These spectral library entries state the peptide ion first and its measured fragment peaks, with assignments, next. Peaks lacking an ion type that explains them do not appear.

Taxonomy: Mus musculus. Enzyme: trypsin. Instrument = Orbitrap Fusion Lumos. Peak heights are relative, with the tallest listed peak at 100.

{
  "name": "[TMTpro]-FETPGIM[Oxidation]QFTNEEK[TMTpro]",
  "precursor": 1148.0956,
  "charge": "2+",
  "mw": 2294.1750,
  "ms2": [[305.214, 47, "cleaved tag"], [424.287, 41, "a1"], [451.319, 73, "y1"], [452.282, 68, "b1"], [553.329, 23, "a2"], [580.361, 32, "y2"], [581.323, 100, "b2"], [654.377, 23, "a3"], [664.361, 10, "b3-H2O"], [682.372, 97, "b3"], [709.404, 20, "y3"], [823.445, 31, "y4"], [836.445, 29, "b5"], [921.534, 23, "a6"], [924.492, 36, "y5"], [949.527, 33, "b6"], [1032.565, 9, "b7-CH4SO"], [1071.559, 20, "y6"], [1160.623, 13, "b8-CH4SO"], [1182.600, 16, "y7-NH3"], [1199.620, 11, "y7"], [1282.657, 23, "y8-CH4SO"], [1549.821, 19, "y11-CH4SO"]]
}
Estimated confidence: 99%

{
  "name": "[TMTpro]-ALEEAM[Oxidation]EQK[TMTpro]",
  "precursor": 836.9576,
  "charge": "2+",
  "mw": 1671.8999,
  "ms2": [[305.214, 44, "cleaved tag"], [348.256, 29, "a1"], [376.251, 100, "b1"], [451.319, 83, "y1"], [461.340, 13, "a2"], [489.335, 53, "b2"], [579.378, 44, "y2"], [590.383, 13, "a3"], [618.378, 66, "b3"], [708.421, 37, "y3"], [719.426, 21, "a4"], [747.420, 82, "b4"], [791.458, 42, "y4-CH4SO"], [818.457, 66, "b5"], [862.493, 37, "y5-CH4SO"], [901.494, 29, "b6-CH4SO"], [926.492, 10, "y5"], [965.488, 12, "b6"], [991.537, 26, "y6-CH4SO"], [1030.535, 32, "b7-CH4SO"], [1094.537, 13, "b7"], [1120.577, 21, "y7-CH4SO"], [1158.592, 22, "b8-CH4SO"], [1233.661, 24, "y8-CH4SO"]]
}
Estimated confidence: 99%

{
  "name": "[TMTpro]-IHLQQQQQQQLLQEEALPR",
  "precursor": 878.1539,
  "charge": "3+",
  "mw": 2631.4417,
  "ms2": [[110.071, 24, "imm H"], [175.118, 40, "y1"], [255.143, 21, "y2-NH3"], [257.123, 22, "int. QQ"], [272.170, 37, "y2"], [305.213, 38, "cleaved tag"], [385.253, 17, "y3"], [390.301, 15, "a1"], [418.296, 66, "b1"], [456.290, 27, "y4"], [555.353, 100, "b2"], [585.331, 20, "y5"], [668.437, 42, "b3"], [796.494, 55, "b4"], [842.430, 28, "y7"], [924.552, 33, "b5"], [955.512, 31, "y8"], [1052.611, 30, "b6"], [1068.594, 29, "y9"], [1180.666, 17, "b7"], [1196.654, 15, "y10"], [1307.691, 15, "y11-NH3"]]
}
Estimated confidence: 99%